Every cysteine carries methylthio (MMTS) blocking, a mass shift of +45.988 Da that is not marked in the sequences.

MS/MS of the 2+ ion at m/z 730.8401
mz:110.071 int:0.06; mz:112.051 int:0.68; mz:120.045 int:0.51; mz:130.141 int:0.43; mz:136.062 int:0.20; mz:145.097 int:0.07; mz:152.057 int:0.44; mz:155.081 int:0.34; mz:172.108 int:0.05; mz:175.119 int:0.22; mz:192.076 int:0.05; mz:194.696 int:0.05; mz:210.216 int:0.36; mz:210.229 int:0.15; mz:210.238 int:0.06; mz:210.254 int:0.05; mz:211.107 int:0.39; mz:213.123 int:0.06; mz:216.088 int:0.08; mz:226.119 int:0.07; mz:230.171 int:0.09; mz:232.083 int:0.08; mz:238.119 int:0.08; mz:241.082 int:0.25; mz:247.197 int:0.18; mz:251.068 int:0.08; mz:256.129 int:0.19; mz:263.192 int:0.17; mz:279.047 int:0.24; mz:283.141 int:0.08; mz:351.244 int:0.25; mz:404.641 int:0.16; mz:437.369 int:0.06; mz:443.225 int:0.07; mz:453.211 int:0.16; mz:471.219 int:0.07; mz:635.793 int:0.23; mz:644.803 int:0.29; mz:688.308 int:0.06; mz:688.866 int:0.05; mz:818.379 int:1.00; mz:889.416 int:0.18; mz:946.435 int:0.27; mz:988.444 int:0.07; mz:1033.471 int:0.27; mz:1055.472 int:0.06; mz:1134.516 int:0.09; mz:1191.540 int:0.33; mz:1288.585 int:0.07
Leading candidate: TAPGTSGAPSWTGDR (almost certain, 99%)
Modified residues: none
Monoisotopic mass: 1459.6692 Da
Backbone bonds with an ion: 8 of 14
Taxon: Homo sapiens
Neutral mass: 1459.666 Da
Labelled peaks: 145.097 (a2), 155.081 (b2-H2O), 175.119 (y1), 226.119 (APG internal), 238.119 (PGT-H2O internal), 256.129 (PGT internal), 471.219 (PGTSGA internal), 635.793 (y13-H2O++), 644.803 (y13++), 818.379 (y7), 889.416 (y8), 946.435 (y9), 1033.471 (y10), 1134.516 (y11), 1191.540 (y12), 1288.585 (y13)

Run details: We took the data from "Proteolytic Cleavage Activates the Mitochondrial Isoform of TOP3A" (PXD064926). The sample under study is from Homo sapiens. The sample: strain: Flp-In T-REx 293; material: mitochondria; genotype: inducible expression of C-terminally tagged wild type TOP3A; time: 2 days induction; extract: affinity pulldown of TOP3A C-terminal cleavage fragment; method: N-terminal TMT labelling, semi-tryptic, Q Exactive HF. Protein cleavage by trypsin. The peptide ions were fragmented by HCD.